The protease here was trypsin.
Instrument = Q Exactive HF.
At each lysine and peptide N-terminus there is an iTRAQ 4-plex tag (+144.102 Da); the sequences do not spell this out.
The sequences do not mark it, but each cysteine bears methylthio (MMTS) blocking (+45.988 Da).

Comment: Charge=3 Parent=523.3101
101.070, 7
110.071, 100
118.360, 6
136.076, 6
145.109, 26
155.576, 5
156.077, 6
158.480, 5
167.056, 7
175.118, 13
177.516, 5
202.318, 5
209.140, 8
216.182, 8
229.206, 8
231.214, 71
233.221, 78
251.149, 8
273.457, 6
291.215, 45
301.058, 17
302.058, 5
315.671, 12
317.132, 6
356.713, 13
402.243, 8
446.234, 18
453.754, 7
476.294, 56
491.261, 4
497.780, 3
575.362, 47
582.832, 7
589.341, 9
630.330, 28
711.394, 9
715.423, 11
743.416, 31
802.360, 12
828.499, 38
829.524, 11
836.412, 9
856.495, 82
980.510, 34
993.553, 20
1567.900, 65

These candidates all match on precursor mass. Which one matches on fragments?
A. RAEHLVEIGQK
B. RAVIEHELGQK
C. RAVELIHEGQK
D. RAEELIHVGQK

D - RAEELIHVGQK. Looking at matched b and y ions, we get 3 for A, 2 for B, 2 for C and 10 for D.

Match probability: 99%
Assigned peaks: y1 +K 291.215, y3 +GQ 476.294, y4 +V 575.362, y5(2+) +H 356.713, b3(2+) +RAE 251.149, b4 +E 630.330, b4(2+) 315.671, b5 +L 743.416, b6 +I 856.495, b7 +H 993.553, y2-17 402.243, a5 715.423, a6 828.499, Q immonium 101.070, H immonium 110.071, tag ion 145.109